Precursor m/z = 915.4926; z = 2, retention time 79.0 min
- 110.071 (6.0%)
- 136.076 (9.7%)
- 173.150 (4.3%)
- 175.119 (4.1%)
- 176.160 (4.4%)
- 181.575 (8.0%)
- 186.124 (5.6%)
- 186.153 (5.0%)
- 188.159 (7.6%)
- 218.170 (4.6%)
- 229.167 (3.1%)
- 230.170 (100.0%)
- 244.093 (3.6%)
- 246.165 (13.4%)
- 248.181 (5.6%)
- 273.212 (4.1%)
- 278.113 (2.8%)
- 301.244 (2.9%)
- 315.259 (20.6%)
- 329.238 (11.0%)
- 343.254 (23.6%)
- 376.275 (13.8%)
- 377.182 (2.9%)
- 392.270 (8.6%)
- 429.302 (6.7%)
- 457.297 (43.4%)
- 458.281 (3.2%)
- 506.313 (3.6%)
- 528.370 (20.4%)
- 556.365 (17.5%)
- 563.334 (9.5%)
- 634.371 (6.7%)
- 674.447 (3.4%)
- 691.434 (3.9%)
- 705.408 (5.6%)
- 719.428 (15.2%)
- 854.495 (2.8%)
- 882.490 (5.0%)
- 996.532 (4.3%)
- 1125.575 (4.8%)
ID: [+229.1629]-INVYYNEASGNK[+229.1629]
Match confidence: 75%
Fragment assignments: 136.076 (imm(Y)), 230.170 (intact tag), 244.093 (internal-NE), 278.113 (internal-YN), 315.259 (a_1), 343.254 (b_1), 376.275 (y_1), 377.182 (internal-NVY), 429.302 (a_2), 457.297 (b_2), 528.370 (a_3), 556.365 (b_3), 634.371 (y_4), 691.434 (a_4), 705.408 (y_5), 719.428 (b_4), 854.495 (a_5), 882.490 (b_5), 996.532 (b_6), 1125.575 (b_7)

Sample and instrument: The sample material stems from Mus musculus. The sample: strain: C57BL/6J background; material: hippocampus; time: postnatal day 20; extract: total proteome (phospho-enrichment flow-through), high-pH reversed-phase fraction; tmt mix: 5 control and 5 Ndr1/2 double knockout hippocampi; fraction: high-pH fraction 4. enzyme=trypsin. Mass spectrometer: Orbitrap Eclipse. Fragmentation method: HCD.